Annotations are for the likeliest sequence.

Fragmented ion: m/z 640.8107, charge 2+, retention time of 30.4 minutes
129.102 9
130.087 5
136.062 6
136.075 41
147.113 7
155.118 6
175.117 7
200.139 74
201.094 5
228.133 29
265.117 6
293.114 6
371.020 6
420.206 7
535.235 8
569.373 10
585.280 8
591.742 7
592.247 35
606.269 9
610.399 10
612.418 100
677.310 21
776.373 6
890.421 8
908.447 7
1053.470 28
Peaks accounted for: 147.11 -> y1 +K, 420.21 -> y4 +GSE, 535.24 -> y5 +N(deam), 606.27 -> y6 +A, 677.31 -> y7 +A, 776.37 -> y8 +V, 890.42 -> y9 +N, 1053.47 -> y10 +Y, 228.13 -> b2 +NI, 129.10 -> y1-H2O, 130.09 -> y1-NH3, 200.14 -> a2, 136.08 -> imm Y
Proposed peptide: NIYNVAAN(deam)GSEK
Assignment confidence: 0.98
Other candidates: none
Chemical formula: C54H85N15O21 | Calculated monoisotopic mass: 1279.6044 Da | Precursor error: +1.9 ppm | Source protein: DNA polymerase epsilon catalytic subunit A (POL2, P21951) | Protein's organism: Saccharomyces cerevisiae

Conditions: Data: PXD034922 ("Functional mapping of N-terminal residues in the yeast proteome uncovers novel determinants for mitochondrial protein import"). The sample comes from Saccharomyces cerevisiae. The sample: strain: BY4741; material: cells; genotype: ARD1-protein A tagged; treatment: bait Ard1p (NatA); extract: IgG affinity purification of translating ribosomes (sel-TRAP). The protein sample was treated with trypsin for digestion. MS2 spectra: HCD, acquired on Q Exactive.